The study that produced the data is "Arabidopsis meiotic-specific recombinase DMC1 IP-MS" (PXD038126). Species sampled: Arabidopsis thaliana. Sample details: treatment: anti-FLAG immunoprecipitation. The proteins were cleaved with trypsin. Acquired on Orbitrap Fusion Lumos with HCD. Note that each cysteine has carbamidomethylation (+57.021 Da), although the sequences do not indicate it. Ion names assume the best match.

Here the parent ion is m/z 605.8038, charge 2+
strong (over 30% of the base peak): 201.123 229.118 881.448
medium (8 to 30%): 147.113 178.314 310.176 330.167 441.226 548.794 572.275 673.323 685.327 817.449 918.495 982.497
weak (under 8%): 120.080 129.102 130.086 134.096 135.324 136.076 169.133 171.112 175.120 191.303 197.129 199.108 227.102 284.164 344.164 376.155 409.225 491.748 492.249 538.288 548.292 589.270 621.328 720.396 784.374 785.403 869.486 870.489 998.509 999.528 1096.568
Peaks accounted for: y1 (147.113), y2 (310.176), y4 (538.288), y5 (685.327), y7 (881.448), y7²⁺ (441.226), y8 (982.497), y8²⁺ (491.748), y9²⁺ (548.292), b2 (229.118), b3 (330.167), b6 (673.323), y1-H2O (129.102), y1-NH3 (130.086), y5-CH4SO (621.328), y6-CH4SO (720.396), y7-CH4SO (817.449), y7-CH4SO²⁺ (409.225), y8-CH4SO (918.495), a2 (201.123), internal-PV-CO (169.133), internal-TP-CO (171.112), internal-PV (197.129), internal-TP (199.108), internal-PVM(+15.99) (344.164), internal-M(+15.99)LD (376.155), internal-PVM(+15.99)LD (572.275), Imm-Y (136.076), y8²⁺ iso1 (492.249)
Shortlist: {"DITPVM(+15.99)LDYK": "99%"}
PTMs: oxidation on M6 | Chemical formula: C54H87N11O18S | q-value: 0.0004 | Precursor neutral mass: 1209.593 Da | Residues the ladder does not order: P4-V5, L7-D8